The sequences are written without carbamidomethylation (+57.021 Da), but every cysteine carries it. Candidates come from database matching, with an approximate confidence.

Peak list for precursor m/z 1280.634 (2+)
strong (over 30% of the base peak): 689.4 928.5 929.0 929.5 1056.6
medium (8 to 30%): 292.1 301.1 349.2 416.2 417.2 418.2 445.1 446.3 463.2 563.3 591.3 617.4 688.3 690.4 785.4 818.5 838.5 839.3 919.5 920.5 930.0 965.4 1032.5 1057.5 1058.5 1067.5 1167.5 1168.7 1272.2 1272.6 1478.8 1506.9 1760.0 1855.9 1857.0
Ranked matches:
#1 QYGIENPPNAGGGCLLTEPQFGIK	very likely
Theoretical neutral mass: 2559.2428 Da; Matched intensity: 42%; Cleavages seen: 8 of 23; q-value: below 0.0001; From protein: tRNA (5-methylaminomethyl-2-thiouridylate)-methyltransferase (Nmar_1725, A9A2U4); Species: Nitrosopumilus maritimus; Order not fixed by the main ion series: Q1-Y2, I4-E5, P7-L15, P19-K24
Peak assignments: 689.4 -> y6, 818.5 -> y7, 919.5 -> y8, 1032.5 -> y9, 1855.9 -> y18, 928.5 -> y18++, 292.1 -> b2, 349.2 -> b3, 591.3 -> b5, 445.1 -> b4-NH3, 688.3 -> b6-NH3, 785.4 -> b7-NH3, 1067.5 -> b10-NH3, 563.3 -> a5, 1056.6 -> a10, 690.4 -> y6 iso1

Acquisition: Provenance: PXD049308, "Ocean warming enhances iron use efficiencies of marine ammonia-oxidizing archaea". Biological source: Nitrosopumilus maritimus SCM1. The sample: strain: SCM1; material: whole cells; medium: trace metal clean medium with 1 mM ammonia. Proteolysis was carried out with trypsin. Measured on Orbitrap Fusion. Fragment masses are of low resolution, good to about 0.5 m/z.